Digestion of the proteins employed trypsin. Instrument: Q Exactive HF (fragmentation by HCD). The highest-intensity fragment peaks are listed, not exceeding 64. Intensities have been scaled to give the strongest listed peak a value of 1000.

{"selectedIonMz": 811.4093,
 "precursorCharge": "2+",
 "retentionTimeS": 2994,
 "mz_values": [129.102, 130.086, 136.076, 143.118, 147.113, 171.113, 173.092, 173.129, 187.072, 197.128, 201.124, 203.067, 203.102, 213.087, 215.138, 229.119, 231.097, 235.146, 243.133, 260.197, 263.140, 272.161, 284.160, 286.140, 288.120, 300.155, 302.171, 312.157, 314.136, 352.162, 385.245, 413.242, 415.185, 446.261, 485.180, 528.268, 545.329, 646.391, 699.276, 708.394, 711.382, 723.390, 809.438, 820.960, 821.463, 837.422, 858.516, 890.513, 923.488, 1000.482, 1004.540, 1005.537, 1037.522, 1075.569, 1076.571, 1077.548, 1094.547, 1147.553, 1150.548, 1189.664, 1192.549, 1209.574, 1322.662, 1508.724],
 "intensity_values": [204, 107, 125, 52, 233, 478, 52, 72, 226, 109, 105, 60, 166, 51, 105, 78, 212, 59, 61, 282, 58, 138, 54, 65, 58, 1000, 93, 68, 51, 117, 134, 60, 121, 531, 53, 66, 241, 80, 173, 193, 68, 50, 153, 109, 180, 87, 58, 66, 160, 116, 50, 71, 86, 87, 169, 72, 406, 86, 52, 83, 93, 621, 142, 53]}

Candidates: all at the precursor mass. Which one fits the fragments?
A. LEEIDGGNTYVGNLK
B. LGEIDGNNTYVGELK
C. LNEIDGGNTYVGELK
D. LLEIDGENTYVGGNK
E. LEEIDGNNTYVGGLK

Answer: B

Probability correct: 99%
Explained peaks: 147.11 is y(1) +K, 260.20 is y(2) +L, 446.26 is y(4) +GE, 545.33 is y(5) +V, 708.39 is y(6) +Y, 809.44 is y(7) +T, 923.49 is y(8) +N, 1037.52 is y(9) +N, 1094.55 is y(10) +G, 1209.57 is y(11) +D, 1322.66 is y(12) +I, 1508.72 is y(14) +GE, 171.11 is b(2) +LG, 300.16 is b(3) +E, 413.24 is b(4) +I, 528.27 is b(5) +D, 129.10 is y(1)-H2O, 130.09 is y(1)-NH3, 1192.55 is y(11)-NH3, 143.12 is a(2), 272.16 is a(3), 385.25 is a(4), 187.07 is GE internal, 201.12 is ID-CO internal, 215.14 is EI-CO internal, 229.12 is ID internal, 235.15 is YV-CO internal, 243.13 is EI internal, 263.14 is YV internal, 286.14 is IDG internal, 415.19 is GEID internal, 136.08 is Y immonium